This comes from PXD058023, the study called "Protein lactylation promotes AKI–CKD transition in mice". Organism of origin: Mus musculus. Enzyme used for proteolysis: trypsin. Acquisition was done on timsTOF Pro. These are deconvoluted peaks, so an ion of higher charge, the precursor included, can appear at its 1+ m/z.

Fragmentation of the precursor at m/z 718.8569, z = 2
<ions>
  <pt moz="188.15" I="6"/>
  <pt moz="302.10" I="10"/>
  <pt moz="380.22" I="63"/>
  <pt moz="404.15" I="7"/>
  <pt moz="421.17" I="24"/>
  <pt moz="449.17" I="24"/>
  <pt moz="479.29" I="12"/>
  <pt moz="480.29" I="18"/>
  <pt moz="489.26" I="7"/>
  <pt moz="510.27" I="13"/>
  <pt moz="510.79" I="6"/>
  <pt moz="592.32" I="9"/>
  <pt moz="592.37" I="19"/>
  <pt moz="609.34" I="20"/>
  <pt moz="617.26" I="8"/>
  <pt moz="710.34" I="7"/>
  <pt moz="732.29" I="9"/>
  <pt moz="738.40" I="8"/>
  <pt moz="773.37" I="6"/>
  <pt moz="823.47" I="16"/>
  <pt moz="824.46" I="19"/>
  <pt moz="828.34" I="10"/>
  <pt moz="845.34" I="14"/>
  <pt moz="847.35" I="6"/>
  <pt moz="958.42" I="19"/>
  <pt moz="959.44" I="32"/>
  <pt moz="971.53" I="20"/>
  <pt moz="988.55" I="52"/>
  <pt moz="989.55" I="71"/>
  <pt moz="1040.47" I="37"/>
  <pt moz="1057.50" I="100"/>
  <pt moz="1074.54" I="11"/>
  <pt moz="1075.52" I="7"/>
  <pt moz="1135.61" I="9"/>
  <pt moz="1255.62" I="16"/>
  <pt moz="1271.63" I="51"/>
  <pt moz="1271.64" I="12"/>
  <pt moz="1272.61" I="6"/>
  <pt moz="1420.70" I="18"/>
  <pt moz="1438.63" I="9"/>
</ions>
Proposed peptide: GEDFPANNIVK[+86.0368]F
Chance of being right: 90%
Mods: hydroxyisobutyrylation on K11; Calculated monoisotopic mass: 1435.6983 Da; Explained intensity: 59%; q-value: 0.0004; From protein: Translocon-associated protein subunit alpha (Ssr1, Q9CY50); Position in protein: 92-103; Precursor neutral mass: 1435.699 Da; Cleavage: one end was not made by the enzyme; Order not shown by the fragments: G1-D3, P5-A6
Peak annotations: 302.10 = b3, 380.22 = y2, 421.17 = a4, 449.17 = b4, 479.29 = y3, 510.27 = int(PANNI), 592.37 = y4, 609.34 = int(PANNIV), 617.26 = b6, 710.34 = parent-17^2, 845.34 = b8, 958.42 = b9, 988.55 = y8, 1040.47 = b10-17, 1057.50 = b10, 1135.61 = y9, 1271.63 = b11